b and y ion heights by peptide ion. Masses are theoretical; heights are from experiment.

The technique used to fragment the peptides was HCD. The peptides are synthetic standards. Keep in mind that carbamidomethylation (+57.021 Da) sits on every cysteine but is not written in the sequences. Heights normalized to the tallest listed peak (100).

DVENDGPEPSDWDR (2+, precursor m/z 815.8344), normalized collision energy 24
m/z 175.119 I 7 (y1)
m/z 215.103 I 27 (b2)
m/z 290.146 I 9 (y2)
m/z 344.145 I 11 (b3)
m/z 458.188 I 7 (b4)
m/z 476.225 I 11 (y3)
m/z 529.731 I 3 (y9(2+))
m/z 573.215 I 16 (b5)
m/z 587.244 I 2 (y10(2+))
m/z 591.252 I 8 (y4)
m/z 630.237 I 7 (b6)
m/z 644.265 I 9 (y11(2+))
m/z 678.284 I 4 (y5)
m/z 708.787 I 15 (y12(2+))
m/z 775.337 I 100 (y6)
m/z 856.332 I 11 (b8)
m/z 904.380 I 3 (y7)
m/z 1001.432 I 40 (y8)
m/z 1040.417 I 2 (b10)
m/z 1058.454 I 47 (y9)
m/z 1173.481 I 21 (y10)
m/z 1287.524 I 15 (y11)
m/z 1416.566 I 6 (y12)

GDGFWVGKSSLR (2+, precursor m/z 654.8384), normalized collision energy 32
m/z 173.056 I 2 (b2)
m/z 175.119 I 7 (y1)
m/z 230.077 I 10 (b3)
m/z 373.730 I 1 (y7(2+))
m/z 375.235 I 3 (y3)
m/z 377.146 I 9 (b4)
m/z 462.267 I 16 (y4)
m/z 466.769 I 20 (y8(2+))
m/z 540.303 I 5 (y9(2+))
m/z 563.225 I 15 (b5)
m/z 568.814 I 28 (y10(2+))
m/z 590.362 I 9 (y5)
m/z 647.383 I 100 (y6)
m/z 662.293 I 5 (b6)
m/z 746.452 I 61 (y7)
m/z 932.531 I 43 (y8)
m/z 1136.621 I 1 (y10)

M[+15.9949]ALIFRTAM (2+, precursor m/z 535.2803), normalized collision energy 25
m/z 150.058 I 21 (y1)
m/z 219.080 I 56 (b2)
m/z 332.164 I 56 (b3)
m/z 425.236 I 10 (b7(2+))
m/z 445.248 I 14 (b4)
m/z 460.755 I 16 (b8(2+))
m/z 478.244 I 15 (y4)
m/z 625.313 I 74 (y5)
m/z 738.397 I 100 (y6)
m/z 748.417 I 4 (b6)
m/z 849.465 I 5 (b7)
m/z 851.481 I 73 (y7)
m/z 920.502 I 24 (b8)
m/z 922.518 I 16 (y8)

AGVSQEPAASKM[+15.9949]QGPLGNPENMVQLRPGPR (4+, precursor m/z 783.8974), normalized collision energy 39
m/z 129.066 I 19 (b2)
m/z 175.119 I 33 (y1)
m/z 228.134 I 48 (b3)
m/z 272.172 I 8 (y2)
m/z 291.677 I 3 (y5(2+))
m/z 315.166 I 31 (b4)
m/z 348.219 I 2 (y6(2+))
m/z 412.248 I 7 (y7(2+))
m/z 426.246 I 77 (y4)
m/z 443.225 I 7 (b5)
m/z 461.783 I 4 (y8(2+))
m/z 465.250 I 5 (y12(3+))
m/z 572.267 I 11 (b6)
m/z 582.347 I 5 (y5)
m/z 584.324 I 38 (y10(2+))
m/z 592.318 I 3 (y16(3+))
m/z 611.325 I 6 (y17(3+))
m/z 648.846 I 5 (y11(2+))
m/z 697.372 I 79 (y12(2+))
m/z 740.357 I 4 (b8)
m/z 754.394 I 16 (y13(2+))
m/z 782.904 I 52 (y14(2+))
m/z 798.411 I 2 (y22(3+))
m/z 839.446 I 15 (y15(2+))
m/z 854.441 I 13 (y24(3+))
m/z 887.973 I 72 (y16(2+))
m/z 916.483 I 100 (y17(2+))
m/z 980.513 I 46 (y18(2+))
m/z 1053.599 I 8 (y9)
m/z 1054.030 I 14 (y19(2+))
m/z 1161.594 I 6 (y21(2+))
m/z 1167.641 I 6 (y10)
m/z 1393.737 I 6 (y12)

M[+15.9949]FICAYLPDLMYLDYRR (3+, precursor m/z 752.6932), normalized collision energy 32
m/z 175.119 I 67 (y1)
m/z 295.111 I 48 (b2)
m/z 408.195 I 56 (b3)
m/z 494.283 I 48 (y3)
m/z 565.295 I 49 (y8(2+))
m/z 671.335 I 45 (y10(2+))
m/z 722.394 I 12 (y5)
m/z 727.877 I 17 (y11(2+))
m/z 809.408 I 41 (y12(2+))
m/z 844.927 I 44 (y13(2+))
m/z 924.942 I 100 (y14(2+))
m/z 981.484 I 44 (y15(2+))
m/z 1129.582 I 9 (y8)
m/z 1341.662 I 15 (y10)

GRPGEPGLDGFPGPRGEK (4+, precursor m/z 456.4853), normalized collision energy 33
m/z 147.113 I 6 (y1)
m/z 214.130 I 14 (b2)
m/z 247.473 I 1 (y7(3+))
m/z 249.127 I 6 (b5(2+))
m/z 276.155 I 1 (y2)
m/z 293.669 I 1 (y5(2+))
m/z 297.653 I 10 (b6(2+))
m/z 311.183 I 2 (b3)
m/z 322.180 I 2 (y6(2+))
m/z 326.164 I 13 (b7(2+))
m/z 333.177 I 1 (y3)
m/z 368.204 I 11 (b4)
m/z 370.706 I 93 (y7(2+))
m/z 382.706 I 10 (b8(2+))
m/z 442.898 I 16 (y13(3+))
m/z 444.240 I 8 (y8(2+))
m/z 472.751 I 15 (y9(2+))
m/z 497.247 I 78 (b5)
m/z 530.265 I 29 (y10(2+))
m/z 586.331 I 8 (y5)
m/z 586.807 I 20 (y11(2+))
m/z 590.791 I 2 (b12(2+))
m/z 594.299 I 7 (b6)
m/z 615.317 I 13 (y12(2+))
m/z 643.352 I 20 (y6)
m/z 651.321 I 49 (b7)
m/z 663.844 I 5 (y13(2+))
m/z 740.405 I 100 (y7)
m/z 764.405 I 2 (b8)
m/z 887.473 I 2 (y8)
m/z 936.453 I 1 (b10)
m/z 944.495 I 4 (y9)
m/z 1059.522 I 4 (y10)
m/z 1229.627 I 1 (y12)

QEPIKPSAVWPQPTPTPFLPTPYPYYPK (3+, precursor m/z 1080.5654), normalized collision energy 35
m/z 147.113 I 12 (y1)
m/z 244.166 I 74 (y2)
m/z 258.108 I 28 (b2)
m/z 355.161 I 8 (b3)
m/z 407.229 I 23 (y3)
m/z 464.234 I 5 (y7(2+))
m/z 468.245 I 9 (b4)
m/z 563.284 I 5 (y9(2+))
m/z 568.809 I 3 (b10(2+))
m/z 570.292 I 5 (y4)
m/z 596.340 I 6 (b5)
m/z 617.335 I 8 (b11(2+))
m/z 619.826 I 6 (y10(2+))
m/z 667.345 I 79 (y5)
m/z 741.887 I 10 (y12(2+))
m/z 780.414 I 5 (b14(2+))
m/z 780.425 I 5 (b7)
m/z 792.411 I 2 (y13(2+))
m/z 830.408 I 4 (y6)
m/z 840.937 I 5 (y14(2+))
m/z 891.461 I 2 (y15(2+))
m/z 927.461 I 59 (y7)
m/z 939.987 I 5 (y16(2+))
m/z 950.531 I 20 (b9)
m/z 1028.509 I 7 (y8)
m/z 1125.562 I 100 (y9)
m/z 1136.610 I 27 (b10)
m/z 1233.663 I 3 (b11)
m/z 1238.646 I 16 (y10)
m/z 1361.721 I 11 (b12)
m/z 1385.714 I 6 (y11)
m/z 1386.725 I 4 (y24(2+))
m/z 1482.767 I 41 (y12)
m/z 1559.822 I 4 (b14)
m/z 1583.814 I 4 (y13)
m/z 1680.867 I 27 (y14)
m/z 1781.915 I 2 (y15)
m/z 1878.968 I 11 (y16)

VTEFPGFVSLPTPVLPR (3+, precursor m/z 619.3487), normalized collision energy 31
m/z 175.119 I 2 (y1)
m/z 201.123 I 9 (b2)
m/z 272.172 I 5 (y2)
m/z 291.192 I 24 (y5(2+))
m/z 330.166 I 7 (b3)
m/z 341.716 I 2 (y6(2+))
m/z 385.256 I 5 (y3)
m/z 390.242 I 9 (y7(2+))
m/z 477.234 I 6 (b4)
m/z 484.324 I 5 (y4)
m/z 574.287 I 1 (b5)
m/z 581.377 I 45 (y5)
m/z 631.309 I 8 (b6)
m/z 682.425 I 8 (y6)
m/z 690.406 I 2 (y13(2+))
m/z 778.377 I 15 (b7)
m/z 779.477 I 100 (y7)
m/z 877.445 I 3 (b8)
m/z 892.561 I 4 (y8)
m/z 964.477 I 4 (b9)
m/z 979.594 I 9 (y9)
m/z 1077.562 I 1 (b10)
m/z 1078.662 I 2 (y10)
m/z 1526.873 I 1 (y14)

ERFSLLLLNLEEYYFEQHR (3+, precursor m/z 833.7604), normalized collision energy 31
m/z 175.119 I 24 (y1)
m/z 285.143 I 1 (y4(2+))
m/z 286.151 I 4 (b2)
m/z 312.178 I 16 (y2)
m/z 358.677 I 6 (y5(2+))
m/z 373.713 I 5 (b6(2+))
m/z 430.255 I 20 (b7(2+))
m/z 440.236 I 24 (y3)
m/z 486.797 I 14 (b8(2+))
m/z 520.251 I 1 (b4)
m/z 521.741 I 12 (y7(2+))
m/z 543.819 I 15 (b9(2+))
m/z 569.279 I 35 (y4)
m/z 586.262 I 8 (y8(2+))
m/z 600.361 I 22 (b10(2+))
m/z 633.336 I 16 (b5)
m/z 650.783 I 7 (y9(2+))
m/z 664.882 I 3 (b11(2+))
m/z 707.325 I 7 (y10(2+))
m/z 716.347 I 74 (y5)
m/z 729.404 I 6 (b12(2+))
m/z 746.420 I 66 (b6)
m/z 764.347 I 4 (y11(2+))
m/z 820.889 I 3 (y12(2+))
m/z 859.504 I 100 (b7)
m/z 879.411 I 75 (y6)
m/z 972.588 I 45 (b8)
m/z 1042.474 I 51 (y7)
m/z 1086.631 I 53 (b9)
m/z 1171.517 I 44 (y8)
m/z 1199.715 I 9 (b10)
m/z 1300.559 I 36 (y9)
m/z 1328.757 I 7 (b11)
m/z 1413.643 I 8 (y10)
m/z 1457.800 I 10 (b12)
m/z 1527.686 I 9 (y11)
m/z 1620.863 I 3 (b13)

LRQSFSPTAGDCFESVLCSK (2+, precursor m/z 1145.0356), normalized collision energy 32
m/z 147.113 I 11 (y1)
m/z 234.145 I 40 (y2)
m/z 270.192 I 11 (b2)
m/z 394.175 I 100 (y3)
m/z 507.260 I 84 (y4)
m/z 606.328 I 12 (y5)
m/z 632.352 I 22 (b5)
m/z 660.804 I 6 (b12(2+))
m/z 693.360 I 34 (y6)
m/z 719.383 I 50 (b6)
m/z 798.859 I 19 (b14(2+))
m/z 842.375 I 20 (b15(2+))
m/z 917.484 I 22 (b8)
m/z 969.471 I 7 (y8)
m/z 988.521 I 34 (b9)
m/z 1028.467 I 6 (b18(2+))
m/z 1045.542 I 8 (b10)
m/z 1129.502 I 19 (y9)
m/z 1160.569 I 57 (b11)
m/z 1301.550 I 13 (y11)
m/z 1320.600 I 9 (b12)
m/z 1570.688 I 14 (y14)
m/z 1596.711 I 24 (b14)
m/z 1683.743 I 14 (b15)
m/z 1782.812 I 28 (b16)
m/z 1895.896 I 25 (b17)

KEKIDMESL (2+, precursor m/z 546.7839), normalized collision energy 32
m/z 132.102 I 46 (y1)
m/z 219.134 I 100 (y2)
m/z 258.145 I 8 (b2)
m/z 437.721 I 9 (b7(2+))
m/z 481.237 I 22 (b8(2+))
m/z 499.324 I 9 (b4)
m/z 614.351 I 16 (b5)
m/z 745.391 I 21 (b6)
m/z 835.423 I 8 (y7)
m/z 874.434 I 59 (b7)
m/z 961.466 I 34 (b8)
m/z 964.466 I 15 (y8)